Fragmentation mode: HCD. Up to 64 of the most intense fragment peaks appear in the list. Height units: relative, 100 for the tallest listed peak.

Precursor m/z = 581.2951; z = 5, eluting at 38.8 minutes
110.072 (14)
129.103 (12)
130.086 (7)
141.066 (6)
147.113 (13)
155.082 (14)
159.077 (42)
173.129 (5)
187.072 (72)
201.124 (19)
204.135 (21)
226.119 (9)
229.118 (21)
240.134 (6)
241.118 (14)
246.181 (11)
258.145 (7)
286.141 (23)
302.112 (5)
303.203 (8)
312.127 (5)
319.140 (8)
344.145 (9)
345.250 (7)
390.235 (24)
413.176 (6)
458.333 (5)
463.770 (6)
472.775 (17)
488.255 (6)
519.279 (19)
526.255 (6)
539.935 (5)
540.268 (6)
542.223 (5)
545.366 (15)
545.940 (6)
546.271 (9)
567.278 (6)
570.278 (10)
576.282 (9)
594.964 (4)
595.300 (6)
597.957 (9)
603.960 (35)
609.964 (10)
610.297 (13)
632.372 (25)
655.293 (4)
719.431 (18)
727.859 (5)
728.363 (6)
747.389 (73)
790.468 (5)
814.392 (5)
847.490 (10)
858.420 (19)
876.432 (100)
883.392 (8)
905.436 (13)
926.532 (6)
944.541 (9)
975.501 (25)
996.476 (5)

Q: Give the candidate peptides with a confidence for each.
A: SSHTEAQAAIHALHGSQTMPGASSSLVVK (near certain)

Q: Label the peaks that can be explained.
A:
immonium H 110.07
y_1-H2O 129.10
y_1-NH3 130.09
y_1 147.11
y_3++ 173.13
PGA internal 226.12
y_2 246.18
b_3 312.13
y_3 345.25
b_4 413.18
y_4 458.33
y_10-H2O++ 463.77
y_10++ 472.78
b_5 542.22
y_5 545.37
b_17+++ 576.28
b_18+++ 609.96
b_18+++ M+1 610.30
y_7 719.43
b_14++ 727.86
b_14++ M+1 728.36
y_8 790.47
y_9 847.49
b_9 883.39
b_18-H2O++ 905.44
y_10-H2O 926.53
y_10 944.54
b_10 996.48

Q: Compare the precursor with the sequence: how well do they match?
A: The theoretical value, m/z 581.2953, yields a relative error of -0.4 ppm.

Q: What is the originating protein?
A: CUGBP Elav-like family member 5 (CELF5, Q8N6W0), residues 182 to 210.

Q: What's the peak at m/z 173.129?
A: You are looking at y_3++ at m/z 173.129, which corresponds to the last 3 residues (VVK), charge 2+.

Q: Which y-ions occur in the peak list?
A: y1, y2, y3, y4, y5, y7, y8, y9 and y10.